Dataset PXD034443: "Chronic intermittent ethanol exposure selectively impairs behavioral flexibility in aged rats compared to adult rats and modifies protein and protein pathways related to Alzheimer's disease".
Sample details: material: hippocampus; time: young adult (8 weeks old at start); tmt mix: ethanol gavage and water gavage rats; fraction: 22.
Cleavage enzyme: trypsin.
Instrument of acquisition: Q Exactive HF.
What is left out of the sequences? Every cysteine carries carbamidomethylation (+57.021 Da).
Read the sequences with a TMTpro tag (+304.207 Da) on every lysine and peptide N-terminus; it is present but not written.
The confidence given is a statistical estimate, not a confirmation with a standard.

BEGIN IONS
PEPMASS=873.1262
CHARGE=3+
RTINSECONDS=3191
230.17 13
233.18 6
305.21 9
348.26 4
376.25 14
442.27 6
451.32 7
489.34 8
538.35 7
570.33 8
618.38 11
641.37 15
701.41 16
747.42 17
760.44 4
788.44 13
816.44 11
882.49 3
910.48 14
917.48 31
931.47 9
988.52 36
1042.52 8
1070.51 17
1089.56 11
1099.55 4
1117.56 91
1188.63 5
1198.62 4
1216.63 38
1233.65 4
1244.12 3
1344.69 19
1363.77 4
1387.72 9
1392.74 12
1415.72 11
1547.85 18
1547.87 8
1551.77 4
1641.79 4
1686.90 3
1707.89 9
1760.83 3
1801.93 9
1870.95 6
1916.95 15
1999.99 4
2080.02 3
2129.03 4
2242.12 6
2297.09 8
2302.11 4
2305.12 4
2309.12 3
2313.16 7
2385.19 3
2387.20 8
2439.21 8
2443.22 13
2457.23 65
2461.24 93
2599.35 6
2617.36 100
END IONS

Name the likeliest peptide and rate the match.
1. ALEEYCPSKDDYSK [99%]

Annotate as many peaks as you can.
  451.32 y1
  538.35 y2
  701.41 y3
  816.44 y4
  931.47 y5
  1363.77 y6
  1547.85 y8
  1707.89 y9
  1870.95 y10
  1999.99 y11
  2129.03 y12
  2242.12 y13
  376.25 b1
  489.34 b2
  618.38 b3
  747.42 b4
  910.48 b5
  1070.51 b6
  1686.90 b9
  1801.93 b10
  1916.95 b11
  2080.02 b12
  348.26 a1
  882.49 a5
  1042.52 a6
  2617.36 precursor
  305.21 intact tag

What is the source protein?
WD repeat domain 47 (Wdr47, G3V9M3), residues 130 to 143.